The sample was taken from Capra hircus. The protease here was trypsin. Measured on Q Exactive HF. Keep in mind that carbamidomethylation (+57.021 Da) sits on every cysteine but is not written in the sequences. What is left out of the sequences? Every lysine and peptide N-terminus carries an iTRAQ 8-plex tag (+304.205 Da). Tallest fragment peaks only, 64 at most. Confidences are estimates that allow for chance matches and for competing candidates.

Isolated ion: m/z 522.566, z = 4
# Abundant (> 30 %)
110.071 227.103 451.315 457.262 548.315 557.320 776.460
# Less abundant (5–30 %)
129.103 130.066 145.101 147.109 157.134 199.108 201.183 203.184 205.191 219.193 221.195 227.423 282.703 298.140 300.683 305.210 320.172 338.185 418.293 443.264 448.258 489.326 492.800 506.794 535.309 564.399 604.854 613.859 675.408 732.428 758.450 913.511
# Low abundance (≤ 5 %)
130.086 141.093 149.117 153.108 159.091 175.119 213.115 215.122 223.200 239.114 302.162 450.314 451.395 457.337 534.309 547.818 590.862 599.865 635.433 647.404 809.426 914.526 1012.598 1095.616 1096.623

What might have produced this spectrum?
IAWTHVTIPEALK
Match confidence: near certain

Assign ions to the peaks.
548.315 (b7-H2O(2+)); 451.315 (y1); 110.071 (H immonium); 457.262 (b5(2+)); 557.320 (b7(2+)); 776.460 (b4); 227.103 (internal-PE); 506.794 (b6(2+)); 418.293 (b1); 758.450 (b4-H2O); 489.326 (b2); 298.140 (internal-PEA); 675.408 (b3); 564.399 (y2); 604.854 (b8-H2O(2+)); 448.258 (b5-H2O(2+)); 305.210 (tag ion); 199.108 (internal-PE-CO); 913.511 (b5); 282.703 (y2(2+)); 613.859 (b8(2+)); 239.114 (internal-TH); 635.433 (y3); 159.091 (W immonium); 1096.623 (b7-H2O isotope); 1095.616 (b7-H2O)

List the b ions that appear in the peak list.
b1, b2, b3, b4, b5, b6, b7 and b8.

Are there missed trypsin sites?
None.

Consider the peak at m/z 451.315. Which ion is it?
m/z: 451.315 | Ion: y1 | Description: the last residue (K), charge 1+

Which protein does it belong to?
Toll-interacting protein (TOLLIP, A0A452ECZ8), residues 133 to 145 (shared; other genes: 1).